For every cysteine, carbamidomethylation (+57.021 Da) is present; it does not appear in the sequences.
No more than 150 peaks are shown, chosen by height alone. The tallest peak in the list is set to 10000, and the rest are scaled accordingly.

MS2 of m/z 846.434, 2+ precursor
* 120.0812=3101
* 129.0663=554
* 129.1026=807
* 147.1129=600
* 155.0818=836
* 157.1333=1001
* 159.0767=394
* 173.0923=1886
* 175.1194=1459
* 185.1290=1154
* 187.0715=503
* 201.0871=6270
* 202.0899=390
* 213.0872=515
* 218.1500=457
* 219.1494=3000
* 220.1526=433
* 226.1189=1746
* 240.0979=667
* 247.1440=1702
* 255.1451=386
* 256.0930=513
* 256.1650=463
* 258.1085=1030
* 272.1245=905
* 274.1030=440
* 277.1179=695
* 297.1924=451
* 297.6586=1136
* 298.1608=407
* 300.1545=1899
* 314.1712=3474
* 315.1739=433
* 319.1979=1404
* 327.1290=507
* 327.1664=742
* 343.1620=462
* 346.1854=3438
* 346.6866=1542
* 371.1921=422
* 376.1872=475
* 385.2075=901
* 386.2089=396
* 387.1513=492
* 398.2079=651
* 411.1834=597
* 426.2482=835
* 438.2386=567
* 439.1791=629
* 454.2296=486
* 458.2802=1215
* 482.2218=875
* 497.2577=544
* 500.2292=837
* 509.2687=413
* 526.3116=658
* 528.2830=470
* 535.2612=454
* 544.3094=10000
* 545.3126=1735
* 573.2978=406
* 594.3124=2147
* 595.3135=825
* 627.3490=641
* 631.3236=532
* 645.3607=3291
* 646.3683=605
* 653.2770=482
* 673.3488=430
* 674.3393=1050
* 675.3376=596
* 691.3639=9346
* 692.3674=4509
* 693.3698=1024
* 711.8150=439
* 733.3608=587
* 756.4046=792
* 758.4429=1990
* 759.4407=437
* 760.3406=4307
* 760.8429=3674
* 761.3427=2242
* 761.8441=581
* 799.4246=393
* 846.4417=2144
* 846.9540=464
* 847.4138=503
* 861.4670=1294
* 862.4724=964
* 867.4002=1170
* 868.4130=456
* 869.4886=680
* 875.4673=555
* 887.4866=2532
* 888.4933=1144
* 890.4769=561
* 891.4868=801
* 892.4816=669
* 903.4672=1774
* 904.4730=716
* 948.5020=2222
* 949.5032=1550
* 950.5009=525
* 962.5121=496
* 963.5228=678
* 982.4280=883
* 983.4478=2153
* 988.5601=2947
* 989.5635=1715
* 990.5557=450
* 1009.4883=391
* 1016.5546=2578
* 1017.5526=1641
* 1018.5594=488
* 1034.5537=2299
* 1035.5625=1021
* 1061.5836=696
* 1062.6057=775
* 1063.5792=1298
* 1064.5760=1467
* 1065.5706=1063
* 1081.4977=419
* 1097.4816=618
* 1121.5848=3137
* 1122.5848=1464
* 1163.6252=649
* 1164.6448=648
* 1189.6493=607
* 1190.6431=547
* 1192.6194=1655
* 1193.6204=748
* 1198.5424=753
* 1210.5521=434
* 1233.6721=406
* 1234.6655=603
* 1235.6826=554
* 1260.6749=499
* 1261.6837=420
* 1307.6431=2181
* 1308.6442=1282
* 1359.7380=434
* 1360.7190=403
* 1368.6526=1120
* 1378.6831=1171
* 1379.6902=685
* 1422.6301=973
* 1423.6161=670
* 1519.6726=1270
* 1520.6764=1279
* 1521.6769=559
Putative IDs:
#1 AELADASFELTPQTAK	0.90
Modifications: none | Theoretical neutral mass: 1690.8414 Da | Explained intensity: 36% | Cleavages seen: 13 of 15 | Order not fixed by the main ion series: A1-E2, P12-Q13
Marked peaks: 147.11 y1, 218.15 y2, 319.20 y3, 544.31 y5, 645.36 y6, 758.44 y7, 887.49 y8, 1034.55 y9, 1121.58 y10, 1192.62 y11, 1307.64 y12, 1378.68 y13, 201.09 b2, 314.17 b3, 385.21 b4, 500.23 b5, 129.10 y1-18, 627.35 y6-18, 509.27 y9-17^2+, 482.22 b5-18, 173.09 a2, 256.09 int(DAS-18), 258.11 int(ADA), 274.10 int(DAS), 300.15 int(LAD), 327.17 int(TPQ), 371.19 int(LADA), 120.08 imm F, 202.09 b2 iso1, 315.17 b3 iso1, 386.21 b4 iso1, 545.31 y5 iso1, 646.37 y6 iso1, 759.44 y7 iso1, 888.49 y8 iso1, 1035.56 y9 iso1, 1122.58 y10 iso1, 1193.62 y11 iso1, 1308.64 y12 iso1, 1379.69 y13 iso1
Probable co-eluting peptide: RKGGEVEFIPPDEVDYMDVSPR, charge 3, m/z 845.74; its peaks: 175.12 y1, 573.30 y5, 756.40 b7, 867.40 y7, 903.47 b8, 982.43 y8, 1016.55 b9, 1081.50 y9, 1422.63 y12, 1519.67 y13

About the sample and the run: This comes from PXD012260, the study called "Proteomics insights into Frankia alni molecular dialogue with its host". The sample derives from Frankia alni ACN14a. Conditions of this sample: strain: ACN14a. Peptides were produced with trypsin as the protease. Data acquired on Q Exactive.